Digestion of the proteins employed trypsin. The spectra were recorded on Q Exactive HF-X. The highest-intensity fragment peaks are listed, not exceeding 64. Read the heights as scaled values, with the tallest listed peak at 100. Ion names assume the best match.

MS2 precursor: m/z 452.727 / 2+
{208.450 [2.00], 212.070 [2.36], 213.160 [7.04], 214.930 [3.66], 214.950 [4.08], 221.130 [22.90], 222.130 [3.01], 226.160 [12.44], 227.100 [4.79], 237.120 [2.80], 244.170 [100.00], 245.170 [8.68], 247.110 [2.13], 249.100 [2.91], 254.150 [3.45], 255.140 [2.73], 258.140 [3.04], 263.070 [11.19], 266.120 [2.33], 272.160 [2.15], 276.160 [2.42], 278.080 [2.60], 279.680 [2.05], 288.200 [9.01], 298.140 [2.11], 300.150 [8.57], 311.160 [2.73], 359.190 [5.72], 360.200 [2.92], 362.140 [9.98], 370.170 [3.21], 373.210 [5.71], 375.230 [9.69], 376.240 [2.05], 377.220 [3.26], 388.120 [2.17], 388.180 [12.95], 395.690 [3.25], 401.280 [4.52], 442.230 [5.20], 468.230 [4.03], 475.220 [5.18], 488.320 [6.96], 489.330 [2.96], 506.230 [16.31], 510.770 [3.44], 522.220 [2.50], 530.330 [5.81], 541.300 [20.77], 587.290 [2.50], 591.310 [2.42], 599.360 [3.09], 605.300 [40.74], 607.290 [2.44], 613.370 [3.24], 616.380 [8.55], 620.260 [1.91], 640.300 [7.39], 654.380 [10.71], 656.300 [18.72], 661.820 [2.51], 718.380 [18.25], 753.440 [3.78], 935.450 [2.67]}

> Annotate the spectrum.
  244.17 y2
  359.19 y3
  506.23 y4
  605.30 y5
  718.38 y6
  300.15 b3
  442.23 y4-CH4SO
  541.30 y5-CH4SO
  587.29 y5-H2O
  654.38 y6-CH4SO
  272.16 a3
  362.14 int. VM[Oxidation]D
  475.22 int. IVM[Oxidation]D

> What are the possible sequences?
DAIVM[Oxidation]DPK (99%)

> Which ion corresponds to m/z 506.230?
Assignment for m/z 506.230: y4, i.e. the last 4 residues (MDPK), charge 1+.

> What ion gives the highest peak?
m/z 244.170 represents y2, namely the last 2 residues (PK), charge 1+.